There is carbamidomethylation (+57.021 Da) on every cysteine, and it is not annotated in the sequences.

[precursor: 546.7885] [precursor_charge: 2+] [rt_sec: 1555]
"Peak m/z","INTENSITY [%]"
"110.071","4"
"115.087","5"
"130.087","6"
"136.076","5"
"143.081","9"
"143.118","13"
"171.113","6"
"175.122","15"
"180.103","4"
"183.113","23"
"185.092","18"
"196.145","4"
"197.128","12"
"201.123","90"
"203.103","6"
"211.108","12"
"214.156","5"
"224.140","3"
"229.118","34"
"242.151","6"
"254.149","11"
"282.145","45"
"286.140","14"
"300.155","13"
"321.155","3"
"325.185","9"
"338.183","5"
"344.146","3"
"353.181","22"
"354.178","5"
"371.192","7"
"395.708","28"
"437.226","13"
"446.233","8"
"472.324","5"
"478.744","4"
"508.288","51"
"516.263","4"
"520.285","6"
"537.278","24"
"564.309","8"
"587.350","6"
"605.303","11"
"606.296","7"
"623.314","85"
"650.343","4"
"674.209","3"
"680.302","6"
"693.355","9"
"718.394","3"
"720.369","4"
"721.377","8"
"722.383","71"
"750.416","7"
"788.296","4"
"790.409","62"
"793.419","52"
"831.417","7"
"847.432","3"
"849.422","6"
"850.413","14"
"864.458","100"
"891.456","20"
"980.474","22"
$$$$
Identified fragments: 175.122 -> y(1) +R; 338.183 -> y(2) +Y; 508.288 -> y(4) +GL; 623.314 -> y(5) +D; 722.383 -> y(6) +V; 793.419 -> y(7) +A; 864.458 -> y(8) +A; 229.118 -> b(2) +EV; 300.155 -> b(3) +A; 371.192 -> b(4) +A; 321.155 -> y(2)-NH3; 605.303 -> y(5)-H2O; 847.432 -> y(8)-NH3; 211.108 -> b(2)-H2O; 282.145 -> b(3)-H2O; 353.181 -> b(4)-H2O; 201.123 -> a(2); 115.087 -> AA-CO internal; 143.081 -> AA internal; 143.118 -> VA-CO internal; 171.113 -> VA internal; 242.151 -> VAA internal; 286.140 -> AVD internal; 136.076 -> imm(Y)
Interpretation: EVAAVDGLYR
Confidence: 0.99
PTMs: none | Chemical formula: C48H77N13O16 | Monoisotopic mass: 1091.5611 Da | Precursor mass error: +1.2 ppm | Backbone bonds with an ion: 7 of 9 | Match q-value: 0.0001 | Measured neutral mass: 1091.562 Da

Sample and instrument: The sample comes from Scophthalmus maximus. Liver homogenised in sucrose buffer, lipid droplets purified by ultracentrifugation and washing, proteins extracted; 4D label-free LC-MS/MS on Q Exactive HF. For digestion, trypsin was used. Which instrument and fragmentation? Q Exactive HF and HCD.